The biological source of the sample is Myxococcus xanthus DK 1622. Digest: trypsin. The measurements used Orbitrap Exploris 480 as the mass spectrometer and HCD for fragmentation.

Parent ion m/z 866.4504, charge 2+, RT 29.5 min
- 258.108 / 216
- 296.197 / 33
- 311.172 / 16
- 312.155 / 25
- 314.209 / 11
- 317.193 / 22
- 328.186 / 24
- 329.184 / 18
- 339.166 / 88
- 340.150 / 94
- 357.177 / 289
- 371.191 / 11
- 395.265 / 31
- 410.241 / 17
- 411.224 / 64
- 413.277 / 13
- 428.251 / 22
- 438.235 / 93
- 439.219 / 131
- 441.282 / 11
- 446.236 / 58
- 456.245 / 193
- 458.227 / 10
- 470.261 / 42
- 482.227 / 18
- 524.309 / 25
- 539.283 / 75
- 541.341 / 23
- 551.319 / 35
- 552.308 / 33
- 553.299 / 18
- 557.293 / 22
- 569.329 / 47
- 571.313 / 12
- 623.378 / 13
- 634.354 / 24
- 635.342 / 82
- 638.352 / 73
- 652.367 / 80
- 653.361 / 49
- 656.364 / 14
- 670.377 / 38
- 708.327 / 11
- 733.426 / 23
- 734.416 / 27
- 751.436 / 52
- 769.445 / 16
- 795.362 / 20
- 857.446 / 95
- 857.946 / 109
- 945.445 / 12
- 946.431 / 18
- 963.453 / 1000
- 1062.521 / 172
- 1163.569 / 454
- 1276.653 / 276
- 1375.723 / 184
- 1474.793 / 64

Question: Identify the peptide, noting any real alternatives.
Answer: QEVVITVPASFDEAAR (0.99)

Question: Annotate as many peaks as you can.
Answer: b2 258.108, internal VIT-H2O 296.197, internal VIT 314.209, y3 317.193, internal EVV 328.186, a3 329.184, b3-H2O 339.166, b3-NH3 340.150, b3 357.177, internal VVIT 413.277, a4 428.251, b4-H2O 438.235, b4-NH3 439.219, y4 446.236, b4 456.245, y9++ 482.227, b5-H2O 551.319, b5-NH3 552.308, b5 569.329, b6-H2O 652.367, b6 670.377, y6 708.327, b7-H2O 751.436, b7 769.445, y7 795.362, precursor-H2O++ 857.446, precursor-H2O++ M+1 857.946, y9-H2O 945.445, y9-NH3 946.431, y9 963.453, y10 1062.521, y11 1163.569, y12 1276.653, y13 1375.723, y14 1474.793

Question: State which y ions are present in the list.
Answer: y3, y4, y6, y7, y9, y10, y11, y12, y13 and y14.

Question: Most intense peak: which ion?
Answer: The ion y9 accounts for m/z 963.453: the last 9 residues (PASFDEAAR), charge 1+.